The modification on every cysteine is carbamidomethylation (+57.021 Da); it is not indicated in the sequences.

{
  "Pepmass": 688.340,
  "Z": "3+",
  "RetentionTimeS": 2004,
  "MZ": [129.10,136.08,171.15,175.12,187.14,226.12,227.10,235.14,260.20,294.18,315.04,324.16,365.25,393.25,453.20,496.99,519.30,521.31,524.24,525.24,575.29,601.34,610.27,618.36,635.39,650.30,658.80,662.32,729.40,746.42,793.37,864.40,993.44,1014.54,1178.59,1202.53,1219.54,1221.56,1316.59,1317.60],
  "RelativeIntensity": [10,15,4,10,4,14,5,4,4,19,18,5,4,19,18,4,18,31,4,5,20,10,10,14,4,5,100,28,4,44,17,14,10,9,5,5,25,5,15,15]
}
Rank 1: PQPPVVQPPEEAMSGQQSR at M+1 - 90%
Calculated mass: 2060.9949 Da
Matched intensity: 80%
From protein: Protein transport protein Sec16A (SEC16A, O15027)
Taxon: Homo sapiens
Residues whose order the peaks leave open: P1-Q2, P3-V5, P9-E10, G15-S18
Fragment annotation: 175.12: y1; 575.29: y5; 662.32: y6; 793.37: y7; 864.40: y8; 993.44: y9; 1219.54: y11; 610.27: y11^2+; 1316.59: y12; 658.80: y12^2+; 226.12: b2; 519.30: b5; 618.36: b6; 746.42: b7; 729.40: b7-17; 227.10: int PE; 294.18: int PPV; 324.16: int PPE; 393.25: int PPVV; 453.20: int PPEE; 521.31: int PPVVQ; 524.24: int PPEEA; 525.24: int PPEEA isotope; 1317.60: y12 isotope

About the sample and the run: The sample material stems from Homo sapiens. The proteins had been digested by trypsin. Precursors were fragmented using HCD.